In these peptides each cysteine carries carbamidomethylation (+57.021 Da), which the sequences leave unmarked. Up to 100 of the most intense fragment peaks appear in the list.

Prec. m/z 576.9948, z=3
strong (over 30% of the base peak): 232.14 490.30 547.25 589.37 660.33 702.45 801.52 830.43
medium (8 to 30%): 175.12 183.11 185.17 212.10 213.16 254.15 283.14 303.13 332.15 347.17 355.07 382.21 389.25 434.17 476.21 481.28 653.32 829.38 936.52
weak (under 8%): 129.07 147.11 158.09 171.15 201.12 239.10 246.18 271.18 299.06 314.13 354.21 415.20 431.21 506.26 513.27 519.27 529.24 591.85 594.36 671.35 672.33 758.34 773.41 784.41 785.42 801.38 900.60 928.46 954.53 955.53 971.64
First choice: SSQMIPNAVVLVTTIR
How sure: secure
Chemical formula: C75H133N21O23S; Intensity explained: 64%; Backbone bonds with an ion: 11 of 15; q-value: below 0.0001; Taxon: Nezara viridula; Neutral mass: 1727.963 Da; Order taken from the database: S1-Q3, P6-N7, T14-I15
Peak assignments: y1 at 175.12; y3 at 389.25; y4 at 490.30; y5 at 589.37; y6 at 702.45; y7 at 801.52; y8 at 900.60; y9 at 971.64; b3 at 303.13; b4 at 434.17; b5 at 547.25; b7 at 758.34; b8 at 829.38; b9 at 928.46; y1-NH3 at 158.09; y2-NH3 at 271.18; b5-H2O at 529.24; int VT-H2O at 183.11; int VL-CO at 185.17; int VT at 201.12; int PN at 212.10; int VL at 213.16; int PNA at 283.14; int PNAV at 382.21; int PNAVV at 481.28; int PNAVVL at 594.36

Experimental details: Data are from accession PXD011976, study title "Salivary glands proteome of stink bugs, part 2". Biological source: Nezara viridula. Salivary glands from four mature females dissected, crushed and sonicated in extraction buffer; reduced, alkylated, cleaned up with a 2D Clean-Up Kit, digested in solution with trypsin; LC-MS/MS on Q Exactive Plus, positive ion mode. Sample conditions: material: salivary glands; sex and stage: mature female; extract: soluble protein extract, trypsin digest. Proteins were subjected to digestion with trypsin. The measurements were made on Q Exactive Plus.